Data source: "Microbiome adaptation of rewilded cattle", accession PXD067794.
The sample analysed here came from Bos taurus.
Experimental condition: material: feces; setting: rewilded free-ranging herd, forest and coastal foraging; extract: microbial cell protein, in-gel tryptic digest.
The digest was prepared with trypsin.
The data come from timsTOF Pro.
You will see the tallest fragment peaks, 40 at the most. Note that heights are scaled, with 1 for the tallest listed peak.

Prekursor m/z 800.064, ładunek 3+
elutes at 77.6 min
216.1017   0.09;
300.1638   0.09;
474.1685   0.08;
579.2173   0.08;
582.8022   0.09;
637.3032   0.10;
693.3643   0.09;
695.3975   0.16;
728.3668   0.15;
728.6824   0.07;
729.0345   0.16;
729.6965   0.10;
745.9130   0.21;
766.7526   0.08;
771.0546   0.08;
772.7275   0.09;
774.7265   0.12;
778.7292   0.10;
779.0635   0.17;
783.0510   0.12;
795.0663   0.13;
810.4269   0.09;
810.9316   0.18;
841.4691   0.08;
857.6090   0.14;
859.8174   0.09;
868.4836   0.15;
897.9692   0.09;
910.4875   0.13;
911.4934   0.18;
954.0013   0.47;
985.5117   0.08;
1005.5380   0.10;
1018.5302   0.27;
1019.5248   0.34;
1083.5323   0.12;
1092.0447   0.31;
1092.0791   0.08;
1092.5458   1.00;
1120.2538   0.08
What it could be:
  SQM(ox)ESSIETIINIFHQYSVR: 80%
Measured neutral mass: 2397.170 Da
Identified fragments:
216.1017   0.09 b2;
300.1638   0.09 n/a;
474.1685   0.08 b4-18;
579.2173   0.08 b5;
582.8022   0.09 n/a;
637.3032   0.10 n/a;
693.3643   0.09 n/a;
695.3975   0.16 y11^2+;
728.3668   0.15 y18^3+;
728.6824   0.07 n/a;
729.0345   0.16 n/a;
729.6965   0.10 n/a;
745.9130   0.21 y12^2+;
766.7526   0.08 n/a;
771.0546   0.08 y19^3+;
772.7275   0.09 n/a;
774.7265   0.12 n/a;
778.7292   0.10 parent-64^3+;
779.0635   0.17 parent-64^3+ 13C;
783.0510   0.12 n/a;
795.0663   0.13 n/a;
810.4269   0.09 y13^2+;
810.9316   0.18 n/a;
841.4691   0.08 n/a;
857.6090   0.14 n/a;
859.8174   0.09 n/a;
868.4836   0.15 n/a;
897.9692   0.09 n/a;
910.4875   0.13 y15^2+;
911.4934   0.18 n/a;
954.0013   0.47 y16^2+;
985.5117   0.08 n/a;
1005.5380   0.10 n/a;
1018.5302   0.27 y17^2+;
1019.5248   0.34 n/a;
1083.5323   0.12 y18-17^2+;
1092.0447   0.31 y18^2+;
1092.0791   0.08 n/a;
1092.5458   1.00 n/a;
1120.2538   0.08 n/a